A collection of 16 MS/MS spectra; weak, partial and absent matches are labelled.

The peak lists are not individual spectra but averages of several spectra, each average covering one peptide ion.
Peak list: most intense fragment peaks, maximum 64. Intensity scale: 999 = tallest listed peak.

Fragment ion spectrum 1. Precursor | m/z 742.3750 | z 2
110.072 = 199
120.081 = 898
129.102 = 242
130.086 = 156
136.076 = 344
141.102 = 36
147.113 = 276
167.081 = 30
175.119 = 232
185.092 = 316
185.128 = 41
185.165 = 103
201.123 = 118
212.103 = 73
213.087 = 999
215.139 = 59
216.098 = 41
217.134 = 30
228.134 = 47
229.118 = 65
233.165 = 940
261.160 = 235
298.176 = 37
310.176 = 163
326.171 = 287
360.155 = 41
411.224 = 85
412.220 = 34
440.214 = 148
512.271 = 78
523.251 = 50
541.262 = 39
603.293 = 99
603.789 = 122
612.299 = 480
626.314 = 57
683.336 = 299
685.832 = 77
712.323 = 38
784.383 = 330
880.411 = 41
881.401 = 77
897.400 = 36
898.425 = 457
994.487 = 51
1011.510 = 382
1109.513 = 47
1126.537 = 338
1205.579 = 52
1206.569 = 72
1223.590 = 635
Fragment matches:
147.113 y1
310.176 y2
411.224 y3
512.271 y4
626.314 y5
683.336 y6
784.383 y7
898.425 y8
1011.510 y9
1126.537 y10
1223.590 y11
612.299 y11^2
685.832 y12^2
261.160 b2
129.102 y1-H2O
130.086 y1-NH3
880.411 y8-H2O
881.401 y8-NH3
994.487 y9-NH3
1109.513 y10-NH3
1205.579 y11-H2O
1206.569 y11-NH3
603.293 y11-H2O^2
603.789 y11-NH3^2
233.165 a2
185.092 internal-PD-CO
201.123 internal-DL-CO
213.087 internal-PD
216.098 internal-NT
228.134 internal-LN
229.118 internal-DL
326.171 internal-PDL
360.155 internal-FPD
440.214 internal-PDLN
541.262 internal-PDLNT
120.081 imm(F)
136.076 imm(Y)
412.220 y3 isotope
What it could be:
#1 IFPDLNTGNTTYK [near certain, 99%]
Explained intensity: 90%

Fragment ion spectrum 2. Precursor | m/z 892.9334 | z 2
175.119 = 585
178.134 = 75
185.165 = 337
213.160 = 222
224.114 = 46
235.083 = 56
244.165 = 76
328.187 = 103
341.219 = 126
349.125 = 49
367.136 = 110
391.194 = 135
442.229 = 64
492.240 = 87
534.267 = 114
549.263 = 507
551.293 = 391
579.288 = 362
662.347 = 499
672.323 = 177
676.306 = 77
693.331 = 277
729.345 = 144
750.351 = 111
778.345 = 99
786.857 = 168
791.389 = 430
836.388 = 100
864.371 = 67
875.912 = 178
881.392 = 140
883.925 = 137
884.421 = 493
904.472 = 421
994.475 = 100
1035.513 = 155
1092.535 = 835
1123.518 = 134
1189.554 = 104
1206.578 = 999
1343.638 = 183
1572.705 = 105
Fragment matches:
175.119 y1
391.194 y3
492.240 y4
549.263 y5
662.347 y6
791.389 y7
904.472 y8
1035.513 y9
1092.535 y10
1206.578 y11
1343.638 y12
672.323 y12^2
729.345 y13^2
1572.705 y14
786.857 y14^2
836.388 y15^2
213.160 b2
328.187 b3
442.229 b4
579.288 b5
693.331 b6
750.351 b7
881.392 b8
994.475 b9
1123.518 b10
1189.554 y11-NH3
778.345 y14-NH3^2
676.306 b6-NH3
864.371 b8-NH3
185.165 a2
551.293 a5
883.925 precursor-H2O^2
884.421 precursor-NH3^2
367.136 internal-DNH
What it could be:
#1 IVDNHNGMLELGTSER [near certain, 99%]
Explained intensity: 92%

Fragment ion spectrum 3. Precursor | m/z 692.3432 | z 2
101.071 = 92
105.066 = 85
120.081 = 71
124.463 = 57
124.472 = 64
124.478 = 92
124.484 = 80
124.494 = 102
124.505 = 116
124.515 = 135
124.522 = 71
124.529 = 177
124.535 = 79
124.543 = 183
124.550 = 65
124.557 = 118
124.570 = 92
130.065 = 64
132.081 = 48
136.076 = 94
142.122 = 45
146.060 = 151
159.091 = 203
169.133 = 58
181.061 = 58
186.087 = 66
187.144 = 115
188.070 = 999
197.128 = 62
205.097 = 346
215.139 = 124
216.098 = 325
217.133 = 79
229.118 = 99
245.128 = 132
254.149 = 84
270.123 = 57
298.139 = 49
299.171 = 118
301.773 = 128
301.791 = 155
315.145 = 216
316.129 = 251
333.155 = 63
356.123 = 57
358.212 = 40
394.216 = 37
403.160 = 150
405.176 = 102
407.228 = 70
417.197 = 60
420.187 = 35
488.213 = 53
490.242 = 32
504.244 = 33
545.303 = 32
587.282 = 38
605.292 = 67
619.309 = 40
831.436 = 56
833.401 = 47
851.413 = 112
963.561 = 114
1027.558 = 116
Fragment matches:
205.097 y1
333.155 y2
420.187 y3
215.139 b2
851.413 b8
315.145 y2-H2O
316.129 y2-NH3
403.160 y3-NH3
197.128 b2-H2O
254.149 b3-H2O
619.309 b6-H2O
833.401 b8-H2O
187.144 a2
417.197 internal-TTVD
101.071 imm(Q)
136.076 imm(Y)
159.091 imm(W)
What it could be:
#1 ITGYTTVDISQW [very likely, 90%]
Explained intensity: 29%

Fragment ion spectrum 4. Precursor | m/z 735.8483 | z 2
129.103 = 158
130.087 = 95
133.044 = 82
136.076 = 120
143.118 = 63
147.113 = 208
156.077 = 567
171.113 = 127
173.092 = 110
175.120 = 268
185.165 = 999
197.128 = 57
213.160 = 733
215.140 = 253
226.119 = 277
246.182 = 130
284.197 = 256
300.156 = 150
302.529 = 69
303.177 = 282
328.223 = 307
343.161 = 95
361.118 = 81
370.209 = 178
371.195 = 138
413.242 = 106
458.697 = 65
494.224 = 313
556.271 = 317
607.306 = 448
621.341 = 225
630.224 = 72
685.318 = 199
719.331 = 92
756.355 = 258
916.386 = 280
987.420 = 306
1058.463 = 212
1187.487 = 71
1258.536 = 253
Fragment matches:
156.077 y1
370.209 y3
556.271 y5
685.318 y6
756.355 y7
916.386 y8
458.697 y8^2
987.420 y9
1058.463 y10
1187.487 y11
1258.536 y12
213.160 b2
284.197 b3
413.242 b4
185.165 a2
143.118 internal-VA-CO
171.113 internal-VA
197.128 internal-TI-H2O
215.140 internal-TI
300.156 internal-VAE
343.161 internal-AEAA
361.118 internal-C[Carbamidomethyl]AE
371.195 internal-VAEA
133.044 imm(C(cam))
What it could be:
#1 IVAEAAC[Carbamidomethyl]AEGETIH [near certain, 99%]
Explained intensity: 65%

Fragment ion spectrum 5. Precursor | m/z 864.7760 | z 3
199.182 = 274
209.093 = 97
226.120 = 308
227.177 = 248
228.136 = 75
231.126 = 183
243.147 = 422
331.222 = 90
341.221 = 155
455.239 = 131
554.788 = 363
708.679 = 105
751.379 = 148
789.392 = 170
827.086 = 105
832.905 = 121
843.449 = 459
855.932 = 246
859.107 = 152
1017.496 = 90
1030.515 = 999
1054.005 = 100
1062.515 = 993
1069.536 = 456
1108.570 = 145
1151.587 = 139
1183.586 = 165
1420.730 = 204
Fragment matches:
331.222 y2
455.239 y8^2
1108.570 y10
554.788 y10^2
1062.515 y19^2
751.379 y20^3
1183.586 y21^2
789.392 y21^3
827.086 y22^3
227.177 b2
341.221 b3
1030.515 y19-CH4SO^2
1054.005 y19-NH3^2
1151.587 y21-CH4SO^2
199.182 a2
843.449 precursor-CH4SO^3
859.107 precursor-NH3^3
226.120 internal-QP
228.136 internal-LN
243.147 internal-NK
What it could be:
#1 ILNKPM[Oxidation]NMQLLGDAQPHTGGERR [toss-up, 45%]
#2 ILNKPMNM[Oxidation]QLLGDAQPHTGGERR [toss-up, 45%]

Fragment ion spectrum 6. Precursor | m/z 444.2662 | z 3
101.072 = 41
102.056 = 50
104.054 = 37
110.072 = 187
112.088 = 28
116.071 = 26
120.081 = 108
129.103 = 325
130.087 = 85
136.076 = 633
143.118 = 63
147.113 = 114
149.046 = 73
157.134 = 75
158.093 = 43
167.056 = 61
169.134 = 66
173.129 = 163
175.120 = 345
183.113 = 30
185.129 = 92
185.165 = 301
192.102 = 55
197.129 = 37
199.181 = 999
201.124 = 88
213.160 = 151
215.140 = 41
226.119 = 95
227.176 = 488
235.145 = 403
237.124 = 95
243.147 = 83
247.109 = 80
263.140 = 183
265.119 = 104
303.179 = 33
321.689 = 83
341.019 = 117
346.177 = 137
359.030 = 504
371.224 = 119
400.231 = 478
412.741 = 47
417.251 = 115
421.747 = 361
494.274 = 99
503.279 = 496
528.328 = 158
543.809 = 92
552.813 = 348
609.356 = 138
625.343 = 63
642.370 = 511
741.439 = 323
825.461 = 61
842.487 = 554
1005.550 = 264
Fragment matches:
175.120 y1
303.179 y2
400.231 y3
528.328 y4
642.370 y5
321.689 y5^2
741.439 y6
371.224 y6^2
842.487 y7
421.747 y7^2
1005.550 y8
503.279 y8^2
552.813 y9^2
609.356 y10^2
227.176 b2
158.093 y1-NH3
625.343 y5-NH3
825.461 y7-NH3
412.741 y7-H2O^2
494.274 y8-H2O^2
543.809 y9-H2O^2
199.181 a2
173.129 internal-TV-CO
183.113 internal-TV-H2O
185.165 internal-LV-CO
201.124 internal-TV
213.160 internal-LV
226.119 internal-PQ
235.145 internal-VY-CO
237.124 internal-YT-CO
243.147 internal-NK
247.109 internal-YT-H2O
263.140 internal-VY
265.119 internal-YT
101.072 imm(Q)
112.088 imm(R-NH3)
136.076 imm(Y)
What it could be:
#1 ILVYTVNKPQR [near certain, 99%]
Explained intensity: 78%

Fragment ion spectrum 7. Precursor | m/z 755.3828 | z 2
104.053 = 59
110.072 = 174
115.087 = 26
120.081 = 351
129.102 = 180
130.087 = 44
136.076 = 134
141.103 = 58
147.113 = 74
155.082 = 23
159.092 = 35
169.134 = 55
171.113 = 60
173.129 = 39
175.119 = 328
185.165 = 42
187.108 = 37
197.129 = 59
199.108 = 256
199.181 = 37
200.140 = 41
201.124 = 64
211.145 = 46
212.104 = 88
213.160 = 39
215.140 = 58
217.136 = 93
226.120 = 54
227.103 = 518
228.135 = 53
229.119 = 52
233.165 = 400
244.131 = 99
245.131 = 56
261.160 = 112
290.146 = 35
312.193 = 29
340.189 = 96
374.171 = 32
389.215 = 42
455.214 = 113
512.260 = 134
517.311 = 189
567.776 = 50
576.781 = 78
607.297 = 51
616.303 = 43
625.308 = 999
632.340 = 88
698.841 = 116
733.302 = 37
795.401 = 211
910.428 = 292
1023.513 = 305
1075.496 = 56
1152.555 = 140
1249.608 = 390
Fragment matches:
175.119 y1
290.146 y2
389.215 y3
517.311 y4
632.340 y5
795.401 y6
910.428 y7
1023.513 y8
512.260 y8^2
1152.555 y9
576.781 y9^2
1249.608 y10
625.308 y10^2
698.841 y11^2
261.160 b2
567.776 y9-H2O^2
616.303 y10-H2O^2
233.165 a2
199.108 internal-PE-CO
201.124 internal-ID-CO
217.136 internal-FP-CO
227.103 internal-PE
229.119 internal-ID
244.131 internal-DK
245.131 internal-FP
340.189 internal-PEI
374.171 internal-FPE
455.214 internal-PEID
733.302 internal-PEIDYD
120.081 imm(F)
136.076 imm(Y)
What it could be:
#1 IFPEIDYDKVDR [near certain, 99%]
Explained intensity: 79%

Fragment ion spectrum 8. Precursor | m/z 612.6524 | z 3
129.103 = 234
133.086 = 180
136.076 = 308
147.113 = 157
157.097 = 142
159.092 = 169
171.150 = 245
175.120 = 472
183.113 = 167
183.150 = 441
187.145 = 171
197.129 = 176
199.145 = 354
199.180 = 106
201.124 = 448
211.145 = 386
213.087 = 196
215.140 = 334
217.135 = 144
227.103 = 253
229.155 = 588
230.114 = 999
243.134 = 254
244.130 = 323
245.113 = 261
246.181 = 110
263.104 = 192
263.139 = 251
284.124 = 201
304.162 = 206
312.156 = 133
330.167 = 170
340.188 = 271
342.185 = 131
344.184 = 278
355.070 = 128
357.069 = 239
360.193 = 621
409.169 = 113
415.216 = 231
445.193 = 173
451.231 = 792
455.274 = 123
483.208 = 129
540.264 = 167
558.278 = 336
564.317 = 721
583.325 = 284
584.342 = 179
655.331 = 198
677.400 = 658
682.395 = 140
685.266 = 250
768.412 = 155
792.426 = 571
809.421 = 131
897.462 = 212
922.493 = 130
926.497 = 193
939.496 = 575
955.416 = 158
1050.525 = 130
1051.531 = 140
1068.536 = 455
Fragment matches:
175.120 y1
304.162 y2
451.231 y3
564.317 y4
677.400 y5
792.426 y6
939.496 y7
1068.536 y8
215.140 b2
330.167 b3
558.278 b5
655.331 b6
768.412 b7
897.462 b8
1050.525 y8-H2O
197.129 b2-H2O
312.156 b3-H2O
540.264 b5-H2O
187.145 a2
340.188 internal-PLE
445.193 internal-TDLD
1051.531 y8-H2O isotope
What it could be:
#1 ITDLDPLEFDLLFER [near certain, 99%]
Explained intensity: 41%

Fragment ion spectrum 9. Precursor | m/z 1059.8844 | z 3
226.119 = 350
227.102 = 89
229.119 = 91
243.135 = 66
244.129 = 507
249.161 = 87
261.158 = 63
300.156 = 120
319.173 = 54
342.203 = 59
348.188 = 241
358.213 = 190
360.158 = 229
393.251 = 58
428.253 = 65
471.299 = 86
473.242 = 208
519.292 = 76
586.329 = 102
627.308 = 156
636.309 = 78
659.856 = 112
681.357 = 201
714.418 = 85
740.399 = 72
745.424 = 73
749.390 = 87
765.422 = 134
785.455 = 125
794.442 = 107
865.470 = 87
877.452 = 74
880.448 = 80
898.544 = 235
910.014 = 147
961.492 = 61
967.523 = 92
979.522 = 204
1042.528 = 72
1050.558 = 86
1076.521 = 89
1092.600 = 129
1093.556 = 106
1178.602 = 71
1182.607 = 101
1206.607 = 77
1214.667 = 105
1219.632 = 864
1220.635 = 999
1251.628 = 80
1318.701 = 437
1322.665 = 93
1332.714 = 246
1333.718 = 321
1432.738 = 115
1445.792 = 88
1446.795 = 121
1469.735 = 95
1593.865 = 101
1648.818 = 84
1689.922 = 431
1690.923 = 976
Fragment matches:
261.158 y2
348.188 y3
681.357 y6
794.442 y7
865.470 y8
979.522 y9
1092.600 y10
1318.701 y12
659.856 y12^2
1432.738 y13
1648.818 y15
229.119 b2
360.158 b3
473.242 b4
586.329 b5
749.390 b6
877.452 b7
1206.607 b10
244.129 y2-NH3
1178.602 a10
358.213 internal-MLL
What it could be:
#1 IDMLLYQDTIPILSENPEINALYGISNK [near certain, 99%]
Explained intensity: 32%

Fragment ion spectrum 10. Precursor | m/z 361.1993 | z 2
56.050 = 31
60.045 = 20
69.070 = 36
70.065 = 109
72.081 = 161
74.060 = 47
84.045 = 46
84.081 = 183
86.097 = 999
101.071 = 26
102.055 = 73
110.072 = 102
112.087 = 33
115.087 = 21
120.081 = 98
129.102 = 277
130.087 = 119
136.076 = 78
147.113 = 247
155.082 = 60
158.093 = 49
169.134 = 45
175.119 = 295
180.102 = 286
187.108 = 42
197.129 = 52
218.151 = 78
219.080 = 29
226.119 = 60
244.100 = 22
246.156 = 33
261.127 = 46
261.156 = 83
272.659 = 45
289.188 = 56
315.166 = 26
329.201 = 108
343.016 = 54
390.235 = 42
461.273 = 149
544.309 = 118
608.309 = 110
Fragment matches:
147.113 y1
218.151 y2
289.188 y3
390.235 y4
461.273 y5
608.309 y6
261.127 b2
129.102 y1-H2O
130.087 y1-NH3
187.108 y4-NH3^2
544.309 y6-CH4SO
197.129 b2-CH4SO
329.201 precursor-CH4SO^2
219.080 internal-M[Oxidation]A
315.166 internal-ATAA
74.060 imm(T)
84.081 imm(K-NH3)
86.097 imm(L/I)
What it could be:
#1 IM[Oxidation]ATAAK [near certain, 99%]
Explained intensity: 59%

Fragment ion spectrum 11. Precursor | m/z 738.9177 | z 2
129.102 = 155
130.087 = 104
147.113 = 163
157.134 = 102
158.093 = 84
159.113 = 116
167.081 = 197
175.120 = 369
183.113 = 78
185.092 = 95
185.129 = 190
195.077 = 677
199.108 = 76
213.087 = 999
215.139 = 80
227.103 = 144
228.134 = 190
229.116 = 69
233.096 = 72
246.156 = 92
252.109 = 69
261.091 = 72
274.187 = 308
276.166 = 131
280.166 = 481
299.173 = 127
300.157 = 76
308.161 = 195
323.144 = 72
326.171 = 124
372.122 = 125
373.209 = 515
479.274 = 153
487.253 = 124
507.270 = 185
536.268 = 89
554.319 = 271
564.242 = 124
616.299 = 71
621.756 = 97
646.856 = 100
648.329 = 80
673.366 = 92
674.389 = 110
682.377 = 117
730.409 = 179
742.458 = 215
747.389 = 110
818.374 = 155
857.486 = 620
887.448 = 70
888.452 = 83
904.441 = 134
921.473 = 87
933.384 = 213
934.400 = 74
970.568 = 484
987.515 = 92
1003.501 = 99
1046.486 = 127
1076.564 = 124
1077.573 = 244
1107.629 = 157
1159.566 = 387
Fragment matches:
175.120 y1
742.458 y6
857.486 y7
970.568 y8
1107.629 y9
554.319 y9^2
646.856 y11^2
682.377 y12^2
185.129 b2
507.270 b5
158.093 y1-NH3
673.366 y12-H2O^2
157.134 a2
479.274 a5
730.409 precursor-NH3^2
323.144 internal-ANH
What it could be:
#1 IAANHIDNVQIIR [near certain, 99%]
Explained intensity: 29%

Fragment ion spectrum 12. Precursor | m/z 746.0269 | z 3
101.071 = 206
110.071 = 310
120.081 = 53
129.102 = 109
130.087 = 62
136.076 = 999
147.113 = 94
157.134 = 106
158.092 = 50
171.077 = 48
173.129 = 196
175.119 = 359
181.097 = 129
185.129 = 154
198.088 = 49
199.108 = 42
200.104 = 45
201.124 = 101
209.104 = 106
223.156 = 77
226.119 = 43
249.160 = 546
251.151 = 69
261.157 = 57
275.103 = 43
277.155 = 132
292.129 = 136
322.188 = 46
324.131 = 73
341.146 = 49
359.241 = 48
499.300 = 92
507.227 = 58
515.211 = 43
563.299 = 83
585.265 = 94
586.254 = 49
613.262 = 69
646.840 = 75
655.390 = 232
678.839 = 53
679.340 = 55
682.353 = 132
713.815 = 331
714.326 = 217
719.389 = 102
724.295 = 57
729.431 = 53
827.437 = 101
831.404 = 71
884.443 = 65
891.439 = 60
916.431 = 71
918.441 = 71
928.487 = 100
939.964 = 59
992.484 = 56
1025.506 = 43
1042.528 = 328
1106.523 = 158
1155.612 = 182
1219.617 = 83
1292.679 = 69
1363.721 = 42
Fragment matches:
175.119 y1
359.241 y3
563.299 y5
719.389 y7
891.439 y9
992.484 y10
1106.523 y11
1219.617 y12
678.839 y13^2
916.431 y18^2
277.155 b2
158.092 y1-NH3
499.300 y5-CH4SO
655.390 y7-CH4SO
827.437 y9-CH4SO
928.487 y10-CH4SO
1042.528 y11-CH4SO
1155.612 y12-CH4SO
1292.679 y13-CH4SO
646.840 y13-CH4SO^2
1363.721 y14-CH4SO
884.443 y18-CH4SO^2
249.160 a2
322.188 internal-AHI
324.131 internal-N[Deamidated]AH
101.071 imm(Q)
110.071 imm(H)
136.076 imm(Y)
679.340 y13^2 isotope
What it could be:
#1 IYQSTTN[Deamidated]AHINTGDGVGM[Oxidation]AIR [near certain, 99%]
Explained intensity: 61%

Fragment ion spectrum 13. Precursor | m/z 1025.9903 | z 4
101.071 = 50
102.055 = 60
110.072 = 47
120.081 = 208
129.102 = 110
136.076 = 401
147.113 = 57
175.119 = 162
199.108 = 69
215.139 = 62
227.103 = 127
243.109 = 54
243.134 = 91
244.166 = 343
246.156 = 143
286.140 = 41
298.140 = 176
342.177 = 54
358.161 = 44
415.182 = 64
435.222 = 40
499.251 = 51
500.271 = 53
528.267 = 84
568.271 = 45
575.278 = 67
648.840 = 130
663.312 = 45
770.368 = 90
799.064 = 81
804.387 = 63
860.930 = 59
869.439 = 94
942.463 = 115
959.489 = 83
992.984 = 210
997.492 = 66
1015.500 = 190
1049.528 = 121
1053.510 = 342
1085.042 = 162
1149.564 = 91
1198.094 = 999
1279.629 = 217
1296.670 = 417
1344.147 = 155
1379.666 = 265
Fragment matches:
175.119 y1
246.156 y2
575.278 y5
959.489 y8
804.387 y13^2
860.930 y14^2
942.463 y15^2
992.984 y16^2
1049.528 y17^2
1085.042 y18^2
1149.564 y19^2
1198.094 y20^2
799.064 y20^3
1279.629 y21^2
1344.147 y22^2
1379.666 y23^2
243.134 b2
358.161 b3
415.182 b4
528.267 b5
770.368 b7
869.439 b8
997.492 b9
215.139 a2
500.271 a5
199.108 internal-PE-CO
227.103 internal-PE
243.109 internal-NQ
286.140 internal-DGI
298.140 internal-PEA
342.177 internal-NQV
101.071 imm(Q)
102.055 imm(E)
136.076 imm(Y)
What it could be:
#1 IEDGINQVQC[Carbamidomethyl]SVAEYPEAITYLLEQYDRVEAEEAR [near certain, 99%]
Explained intensity: 70%

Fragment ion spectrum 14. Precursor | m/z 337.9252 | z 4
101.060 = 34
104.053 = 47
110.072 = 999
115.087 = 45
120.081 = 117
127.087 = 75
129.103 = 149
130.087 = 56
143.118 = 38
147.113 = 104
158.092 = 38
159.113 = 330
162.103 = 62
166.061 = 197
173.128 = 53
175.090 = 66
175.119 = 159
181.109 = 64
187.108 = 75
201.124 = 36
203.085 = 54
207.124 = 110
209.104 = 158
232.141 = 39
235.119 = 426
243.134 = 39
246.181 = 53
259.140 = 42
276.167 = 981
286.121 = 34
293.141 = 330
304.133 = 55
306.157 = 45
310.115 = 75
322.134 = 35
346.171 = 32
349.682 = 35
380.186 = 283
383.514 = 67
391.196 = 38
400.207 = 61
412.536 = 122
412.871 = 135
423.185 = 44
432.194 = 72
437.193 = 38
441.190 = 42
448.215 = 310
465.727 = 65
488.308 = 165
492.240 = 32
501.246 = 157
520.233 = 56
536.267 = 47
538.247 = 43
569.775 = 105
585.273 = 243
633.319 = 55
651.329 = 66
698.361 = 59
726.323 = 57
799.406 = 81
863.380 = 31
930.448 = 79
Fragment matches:
175.119 y1
276.167 y2
391.196 y3
448.215 y4
585.273 y5
293.141 y5^2
698.361 y6
349.682 y6^2
799.406 y7
400.207 y7^2
930.448 y8
465.727 y8^2
501.246 y9^2
569.775 y10^2
380.186 y10^3
412.536 y11^3
651.329 b6
158.092 y1-NH3
259.140 y2-NH3
492.240 y9-H2O^2
633.319 b6-H2O
175.090 internal-AM-CO
181.109 internal-HA-CO
203.085 internal-AM
207.124 internal-PH-CO
209.104 internal-HA
235.119 internal-PH
286.121 internal-AMT-H2O
304.133 internal-AMT
306.157 internal-PHA
310.115 internal-HGD
437.193 internal-PHAM
441.190 internal-HAMT
538.247 internal-PHAMT
104.053 imm(M)
110.072 imm(H)
412.871 y11^3 isotope
What it could be:
#1 IPHAMTLHGDTR [near certain, 99%]
Explained intensity: 73%

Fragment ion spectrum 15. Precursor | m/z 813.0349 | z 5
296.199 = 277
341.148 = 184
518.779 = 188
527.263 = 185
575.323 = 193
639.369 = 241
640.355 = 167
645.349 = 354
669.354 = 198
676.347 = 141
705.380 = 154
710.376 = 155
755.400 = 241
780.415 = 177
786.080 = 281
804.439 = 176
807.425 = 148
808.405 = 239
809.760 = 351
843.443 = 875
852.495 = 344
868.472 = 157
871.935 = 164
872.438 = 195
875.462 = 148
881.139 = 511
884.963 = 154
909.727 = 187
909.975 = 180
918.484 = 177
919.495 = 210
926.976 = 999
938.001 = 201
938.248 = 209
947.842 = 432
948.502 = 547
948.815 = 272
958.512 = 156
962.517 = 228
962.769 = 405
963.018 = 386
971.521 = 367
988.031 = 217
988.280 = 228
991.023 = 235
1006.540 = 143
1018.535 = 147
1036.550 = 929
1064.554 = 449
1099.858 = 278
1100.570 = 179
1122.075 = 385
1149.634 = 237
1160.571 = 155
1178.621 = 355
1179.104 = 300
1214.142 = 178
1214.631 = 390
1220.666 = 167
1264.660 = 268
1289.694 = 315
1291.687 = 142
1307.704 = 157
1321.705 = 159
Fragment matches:
1214.631 y11
676.347 y12^2
926.976 y16^2
991.023 y17^2
1064.554 y18^2
1122.075 y19^2
1178.621 y20^2
786.080 y20^3
1214.142 y21^2
809.760 y21^3
1264.660 y22^2
843.443 y22^3
881.139 y23^3
947.842 y25^3
1036.550 b10
518.779 b10^2
1149.634 b11
575.323 b11^2
1220.666 b12
1307.704 b13
296.199 b3-H2O
1018.535 b10-H2O
1289.694 b13-H2O
645.349 b13-H2O^2
1179.104 y20^2 isotope
What it could be:
#1 ITVLVGHDSNIASLLTALDFKPYQLHDQNERTPIGGK [very likely, 90%]
Explained intensity: 52%

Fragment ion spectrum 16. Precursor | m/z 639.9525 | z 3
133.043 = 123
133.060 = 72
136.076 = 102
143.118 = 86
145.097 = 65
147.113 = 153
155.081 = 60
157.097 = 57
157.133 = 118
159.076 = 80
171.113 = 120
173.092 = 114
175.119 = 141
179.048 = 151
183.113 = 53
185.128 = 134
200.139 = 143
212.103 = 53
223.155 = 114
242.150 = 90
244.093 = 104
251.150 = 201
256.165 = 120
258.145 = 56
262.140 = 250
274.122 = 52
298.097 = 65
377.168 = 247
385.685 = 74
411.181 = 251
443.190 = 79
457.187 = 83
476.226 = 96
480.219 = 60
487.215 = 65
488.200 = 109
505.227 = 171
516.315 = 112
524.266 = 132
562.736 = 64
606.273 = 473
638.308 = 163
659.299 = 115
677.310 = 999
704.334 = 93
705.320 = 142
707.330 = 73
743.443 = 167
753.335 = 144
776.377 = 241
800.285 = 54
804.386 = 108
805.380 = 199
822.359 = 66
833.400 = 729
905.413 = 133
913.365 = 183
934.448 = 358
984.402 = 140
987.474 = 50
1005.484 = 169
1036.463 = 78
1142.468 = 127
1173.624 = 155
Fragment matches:
147.113 y1
262.140 y2
377.168 y3
505.227 y4
606.273 y5
677.310 y6
776.377 y7
833.400 y8
934.448 y9
1005.484 y10
274.122 b2
411.181 b3
524.266 b4
638.308 b5
753.335 b6
913.365 b7
457.187 b7^2
984.402 b8
1142.468 b10
487.215 y4-H2O
488.200 y4-NH3
659.299 y6-H2O
987.474 y10-H2O
562.736 b10-H2O^2
143.118 internal-VA-CO
145.097 internal-AT-CO
155.081 internal-AT-H2O
157.097 internal-GV
159.076 internal-TG
171.113 internal-VA
173.092 internal-AT
223.155 internal-HL-CO
244.093 internal-QD
251.150 internal-HL
258.145 internal-TGV
298.097 internal-C[Carbamidomethyl]H
480.219 internal-HLNN[Deamidated]
133.043 imm(C(cam))
What it could be:
#1 IC[Carbamidomethyl]HLNN[Deamidated]C[Carbamidomethyl]ATGVATQDDK [very likely, 90%]
#2 IC[Carbamidomethyl]HLN[Deamidated]NC[Carbamidomethyl]ATGVATQDDK [long shot, 5%]
Explained intensity: 71%

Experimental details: The sample originates from Escherichia coli. Fragmented by HCD.